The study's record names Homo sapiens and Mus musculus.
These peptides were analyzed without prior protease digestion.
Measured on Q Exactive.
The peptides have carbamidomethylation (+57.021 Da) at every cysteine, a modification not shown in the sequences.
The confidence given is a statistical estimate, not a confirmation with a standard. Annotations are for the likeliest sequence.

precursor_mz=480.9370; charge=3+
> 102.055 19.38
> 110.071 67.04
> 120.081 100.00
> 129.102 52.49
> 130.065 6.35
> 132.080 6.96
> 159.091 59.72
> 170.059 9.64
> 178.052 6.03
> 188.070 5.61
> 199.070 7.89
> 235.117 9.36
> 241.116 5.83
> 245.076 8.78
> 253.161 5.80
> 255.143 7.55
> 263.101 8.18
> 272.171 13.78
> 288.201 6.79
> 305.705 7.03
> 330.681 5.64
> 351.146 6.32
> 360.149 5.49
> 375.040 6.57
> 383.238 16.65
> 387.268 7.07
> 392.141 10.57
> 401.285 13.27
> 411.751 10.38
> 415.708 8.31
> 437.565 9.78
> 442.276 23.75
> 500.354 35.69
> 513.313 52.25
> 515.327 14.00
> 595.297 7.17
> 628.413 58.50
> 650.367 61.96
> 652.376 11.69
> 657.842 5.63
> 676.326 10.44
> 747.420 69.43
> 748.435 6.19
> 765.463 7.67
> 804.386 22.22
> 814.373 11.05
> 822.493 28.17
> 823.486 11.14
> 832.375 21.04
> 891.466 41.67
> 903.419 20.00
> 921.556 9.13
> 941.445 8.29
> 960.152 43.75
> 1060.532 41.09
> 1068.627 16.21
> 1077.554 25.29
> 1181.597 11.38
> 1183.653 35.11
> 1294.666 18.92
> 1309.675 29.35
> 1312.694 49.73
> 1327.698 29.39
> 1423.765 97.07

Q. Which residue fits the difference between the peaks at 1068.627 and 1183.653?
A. The interval measures 115.026 and matches aspartate (D), residue mass 115.027.

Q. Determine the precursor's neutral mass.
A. 1439.789 Da, obtained as 3 × (m/z − 1.00728).

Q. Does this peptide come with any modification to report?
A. None to report.

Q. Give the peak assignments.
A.
ion	m/z
Imm-E	102.055
Imm-H	110.071
Imm-F	120.081
b2-17	241.116
y2	288.201
y6^2	383.238
int(EDF)	392.141
y3	401.285
y7^2	411.751
y4	500.354
y5	628.413
b6	676.326
y6-17	748.435
y6	765.463
y7	822.493
y8	921.556
b8	941.445
y9	1068.627
y10	1183.653
y11	1312.694

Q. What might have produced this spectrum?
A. KEDFVGHQVLRI (prob. 99%)

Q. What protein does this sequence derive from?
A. Carboxypeptidase A1 (CPA1, P15085, Homo sapiens), residues 17 to 28.

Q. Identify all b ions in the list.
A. b6 and b8.

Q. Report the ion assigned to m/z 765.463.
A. The peak at m/z 765.463 comes from y6, that is, the last 6 residues (HQVLRI), charge 1+.

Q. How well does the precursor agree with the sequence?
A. Calculated m/z 480.9368 implies an error of +0.5 ppm.